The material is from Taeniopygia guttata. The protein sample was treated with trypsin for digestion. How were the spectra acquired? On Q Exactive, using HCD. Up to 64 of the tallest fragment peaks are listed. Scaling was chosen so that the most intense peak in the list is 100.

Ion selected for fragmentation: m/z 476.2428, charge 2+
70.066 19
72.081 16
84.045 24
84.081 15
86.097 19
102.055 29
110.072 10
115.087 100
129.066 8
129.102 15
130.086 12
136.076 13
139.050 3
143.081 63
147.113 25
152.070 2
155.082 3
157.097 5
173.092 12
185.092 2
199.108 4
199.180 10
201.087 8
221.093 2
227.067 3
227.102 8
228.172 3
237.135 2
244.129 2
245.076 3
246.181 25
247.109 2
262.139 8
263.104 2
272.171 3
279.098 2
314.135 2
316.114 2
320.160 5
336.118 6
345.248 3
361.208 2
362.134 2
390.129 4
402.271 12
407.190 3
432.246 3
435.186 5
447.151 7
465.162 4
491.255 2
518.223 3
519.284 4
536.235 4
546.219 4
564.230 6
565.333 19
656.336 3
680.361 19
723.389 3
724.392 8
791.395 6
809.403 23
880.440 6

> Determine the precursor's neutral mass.
950.471 Da, from (m/z − 1.00728) × 2.

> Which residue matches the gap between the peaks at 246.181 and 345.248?
The gap amounts to 99.067; the matching residue is valine (V) at residue mass 99.068.

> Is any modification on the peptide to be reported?
Nope.

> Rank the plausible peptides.
* AAEDYGVVK, 99%

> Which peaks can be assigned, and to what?
147.113 is y(1), 246.181 is y(2), 345.248 is y(3), 402.271 is y(4), 565.333 is y(5), 680.361 is y(6), 809.403 is y(7), 880.440 is y(8), 143.081 is b(2), 129.102 is y(1)-H2O, 130.086 is y(1)-NH3, 228.172 is y(2)-H2O, 791.395 is y(7)-H2O, 115.087 is a(2), 244.129 is a(3), 157.097 is GV internal, 173.092 is AE-CO internal, 201.087 is AE internal, 221.093 is YG internal, 227.067 is ED-H2O internal, 245.076 is ED internal, 279.098 is DY internal, 316.114 is AED internal, 320.160 is YGV internal, 336.118 is DYG internal, 435.186 is DYGV internal, 465.162 is EDYG internal, 72.081 is imm V, 84.045 is imm E-H2O, 84.081 is imm K-NH3, 102.055 is imm E, 136.076 is imm Y

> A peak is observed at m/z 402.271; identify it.
m/z 402.271 represents y(4), namely the last 4 residues (GVVK), charge 1+.